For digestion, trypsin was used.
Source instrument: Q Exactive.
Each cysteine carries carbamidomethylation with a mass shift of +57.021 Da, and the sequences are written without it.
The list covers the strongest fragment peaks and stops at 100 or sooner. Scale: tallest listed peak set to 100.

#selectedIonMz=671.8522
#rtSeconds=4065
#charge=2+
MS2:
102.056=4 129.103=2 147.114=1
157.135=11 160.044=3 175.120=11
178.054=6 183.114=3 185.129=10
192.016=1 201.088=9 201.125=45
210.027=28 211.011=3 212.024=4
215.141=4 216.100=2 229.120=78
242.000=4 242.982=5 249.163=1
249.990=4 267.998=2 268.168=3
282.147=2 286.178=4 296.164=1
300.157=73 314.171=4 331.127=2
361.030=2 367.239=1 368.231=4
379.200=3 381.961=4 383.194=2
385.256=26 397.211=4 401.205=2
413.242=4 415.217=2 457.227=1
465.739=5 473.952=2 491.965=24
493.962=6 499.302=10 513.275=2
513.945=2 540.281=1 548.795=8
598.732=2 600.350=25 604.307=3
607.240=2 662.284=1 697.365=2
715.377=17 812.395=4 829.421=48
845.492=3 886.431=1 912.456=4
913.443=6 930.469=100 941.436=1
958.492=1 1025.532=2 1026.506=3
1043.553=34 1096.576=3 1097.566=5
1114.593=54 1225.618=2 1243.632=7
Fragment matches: y1 +R at 175.120, y3 +PL at 385.256, y4 +N at 499.302, y5 +T at 600.350, y6 +D at 715.377, y7 +N at 829.421, y7^2+ at 415.217, y8 +T at 930.469, y8^2+ at 465.739, y9 +L at 1043.553, y10 +A at 1114.593, y11 +E at 1243.632, b2 +VE at 229.120, b3 +A at 300.157, b4 +L at 413.242, y3-17 at 368.231, y6-18 at 697.365, y7-17 at 812.395, y8-18 at 912.456, y8-17 at 913.443, y8-17^2+ at 457.227, y9-18^2+ at 513.275, y10-18 at 1096.576, y10-17 at 1097.566, y10-18^2+ at 548.795, y11-18 at 1225.618, b3-18 at 282.147, a2 at 201.125, AL-28 internal at 157.135, AL internal at 185.129, EA internal at 201.088, LT internal at 215.141, TN internal at 216.100, ALT-18 internal at 268.168, ALT internal at 286.178, EAL-18 internal at 296.164, EAL internal at 314.171, TND internal at 331.127, E immonium at 102.056
Ranking:
#1 VEALTNDTNPLR: confident, 99%
PTMs: none
Mass error: +0.7 ppm
Bond coverage: 10 of 11
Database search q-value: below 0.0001
Measured neutral mass: 1341.690 Da
Order not shown by the fragments: P10-L11